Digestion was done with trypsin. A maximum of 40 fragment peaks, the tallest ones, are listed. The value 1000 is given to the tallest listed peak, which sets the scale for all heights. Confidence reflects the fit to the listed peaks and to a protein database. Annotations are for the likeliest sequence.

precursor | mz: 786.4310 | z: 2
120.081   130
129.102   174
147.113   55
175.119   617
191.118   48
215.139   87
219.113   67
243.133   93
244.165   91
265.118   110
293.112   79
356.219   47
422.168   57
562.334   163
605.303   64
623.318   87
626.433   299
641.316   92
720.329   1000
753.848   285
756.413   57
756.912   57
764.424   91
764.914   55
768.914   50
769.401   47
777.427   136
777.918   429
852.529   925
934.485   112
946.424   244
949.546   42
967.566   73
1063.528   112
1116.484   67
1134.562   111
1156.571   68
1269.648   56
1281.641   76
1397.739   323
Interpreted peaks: b6 720.329, y7 852.529, y1 175.119, prec-NH3++ 777.918, b12 1397.739, y5 626.433, b8 946.424, y9++ 562.334, prec-H2O++ 777.427, immonium F 120.081, b10 1156.571, b2 219.113, b5 605.303, b11 1269.648, a2 191.118, y8-H2O 949.546
Suggested sequence: AFTERDPEPIIKR (50%) or AFTERDPEPILKR (50%)
The I/L forms fit the peaks equally well.